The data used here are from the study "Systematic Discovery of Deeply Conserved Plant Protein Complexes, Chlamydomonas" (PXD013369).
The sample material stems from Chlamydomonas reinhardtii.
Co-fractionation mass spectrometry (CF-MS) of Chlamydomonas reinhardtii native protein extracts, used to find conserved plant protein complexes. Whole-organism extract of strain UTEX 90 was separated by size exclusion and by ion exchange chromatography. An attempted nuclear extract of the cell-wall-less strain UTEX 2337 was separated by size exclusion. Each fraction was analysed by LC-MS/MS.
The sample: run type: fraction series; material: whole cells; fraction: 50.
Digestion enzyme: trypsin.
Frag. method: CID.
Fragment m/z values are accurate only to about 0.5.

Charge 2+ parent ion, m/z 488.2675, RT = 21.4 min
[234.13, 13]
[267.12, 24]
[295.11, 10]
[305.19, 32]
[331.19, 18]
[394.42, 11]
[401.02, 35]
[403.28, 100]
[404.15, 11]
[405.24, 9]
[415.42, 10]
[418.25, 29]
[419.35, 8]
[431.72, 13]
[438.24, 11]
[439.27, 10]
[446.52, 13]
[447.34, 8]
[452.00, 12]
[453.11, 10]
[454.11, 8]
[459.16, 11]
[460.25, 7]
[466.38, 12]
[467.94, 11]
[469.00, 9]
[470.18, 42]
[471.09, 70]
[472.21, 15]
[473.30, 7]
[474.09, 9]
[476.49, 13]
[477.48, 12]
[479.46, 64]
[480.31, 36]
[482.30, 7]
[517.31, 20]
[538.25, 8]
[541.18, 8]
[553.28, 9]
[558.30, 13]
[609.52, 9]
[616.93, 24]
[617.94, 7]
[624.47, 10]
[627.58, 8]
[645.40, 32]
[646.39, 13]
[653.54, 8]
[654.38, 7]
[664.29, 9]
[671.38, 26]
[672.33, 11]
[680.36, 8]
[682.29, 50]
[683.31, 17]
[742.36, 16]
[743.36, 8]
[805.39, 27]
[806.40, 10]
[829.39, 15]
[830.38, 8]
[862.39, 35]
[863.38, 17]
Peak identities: 403.28 y7 2+ | 479.46 prec-H2O 2+ | 862.39 y8 | 305.19 y3 | 645.40 y6 | 418.25 y4 | 805.39 y7 | 671.38 b6 | 517.31 y5 | 331.19 b3 | 863.38 y8 iso1 | 742.36 b7 | 829.39 b8 | 431.72 y8 2+ | 234.13 y2 | 646.39 y6 iso1 | 558.30 b5 | 672.33 b6 iso1 | 459.16 b4 | 806.40 y7 iso1 | 419.35 y4 iso1 | 743.36 b7 iso1 | 830.38 b8 iso1 | 541.18 b5-NH3
Match: LGC[Carbamidomethyl]QVLASK
How sure: 0.99
Modified residues: carbamidomethylation on C3 | Matched intensity: 47% | Cleavages seen: 8 of 8